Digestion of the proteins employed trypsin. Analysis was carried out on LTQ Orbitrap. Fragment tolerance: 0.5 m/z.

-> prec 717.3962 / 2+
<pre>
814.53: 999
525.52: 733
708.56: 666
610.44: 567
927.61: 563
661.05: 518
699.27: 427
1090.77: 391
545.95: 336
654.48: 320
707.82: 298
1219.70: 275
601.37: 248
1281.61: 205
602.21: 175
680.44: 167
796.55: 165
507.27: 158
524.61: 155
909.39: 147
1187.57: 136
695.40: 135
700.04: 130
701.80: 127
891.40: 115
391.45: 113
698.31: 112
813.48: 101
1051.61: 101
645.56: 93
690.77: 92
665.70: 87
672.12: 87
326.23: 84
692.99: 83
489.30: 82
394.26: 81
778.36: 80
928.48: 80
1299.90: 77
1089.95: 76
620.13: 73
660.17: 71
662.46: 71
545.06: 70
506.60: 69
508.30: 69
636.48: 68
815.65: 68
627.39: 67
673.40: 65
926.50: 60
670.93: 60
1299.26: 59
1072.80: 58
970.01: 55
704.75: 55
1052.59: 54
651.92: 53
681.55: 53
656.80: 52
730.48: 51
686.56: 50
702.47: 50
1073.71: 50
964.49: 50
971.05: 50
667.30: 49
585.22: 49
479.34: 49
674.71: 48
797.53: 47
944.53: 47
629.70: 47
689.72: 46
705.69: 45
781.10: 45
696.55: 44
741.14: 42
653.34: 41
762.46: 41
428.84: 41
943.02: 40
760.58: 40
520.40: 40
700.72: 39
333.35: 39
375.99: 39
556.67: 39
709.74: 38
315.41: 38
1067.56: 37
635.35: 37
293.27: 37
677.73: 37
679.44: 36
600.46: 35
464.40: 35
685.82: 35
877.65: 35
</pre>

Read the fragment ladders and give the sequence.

Precursor: m/z 717.3962; charge: 2+; neutral mass: 1432.778 Da.

The y ladder begins at 19.018 (water plus a proton) and is read from the C-terminus:
y? 315.41: +296.39 = an unassigned stretch
y? 525.52: +210.11 = a gap, perhaps L/I + P
y? 654.48: +128.96 = E
y? 814.53: +160.05 = C(+57.02)
y? 927.61: +113.08 = L/I
y? 1090.77: +163.16 = Y
y? 1219.70: +128.93 = E
From the final y ion to the whole peptide (MH+): 214.09 = a gap, perhaps D + V, or L/I + T

b-ion series, N-terminus onward, starting at 1.007 (a proton):
b? 507.27: +506.26 = an unassigned stretch
b? 909.39: +402.12 = an unassigned stretch
b? 1281.61: +372.22 = possibly W + W
How far from the last b ion to MH+ minus water? 134.16 = an unassigned stretch

The complement of y 315.41 lies 162.23 from b 1281.61: an unassigned stretch

Sequence with mass gaps: {214.09}EYLC(cam)E{210.11}{162.23}{134.16}. Each L may be isoleucine.

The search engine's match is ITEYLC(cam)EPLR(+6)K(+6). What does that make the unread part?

- IT: calculated 214.132, observed 214.09
- PL: calculated 210.137, observed 210.11
- R(+6): calculated 162.121, observed 162.23
- K(+6): calculated 134.115, observed 134.16
Total: 1432.779 Da calculated, 1432.778 Da from the precursor.

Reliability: 99%
Assignments: 315.41 y2, 525.52 y4, 654.48 y5, 814.53 y6, 927.61 y7, 1090.77 y8, 545.95 y8^2+, 1219.70 y9, 610.44 y9^2+, 661.05 y10^2+, 507.27 b4, 909.39 b7, 1281.61 b10, 636.48 y5-H2O, 796.55 y6-H2O, 601.37 y9-H2O^2+, 326.23 b3-H2O, 489.30 b4-H2O, 762.46 b6-H2O, 891.40 b7-H2O, 479.34 a4, 708.56 prec-H2O^2+, 508.30 b4 13C, 815.65 y6 13C, 928.48 y7 13C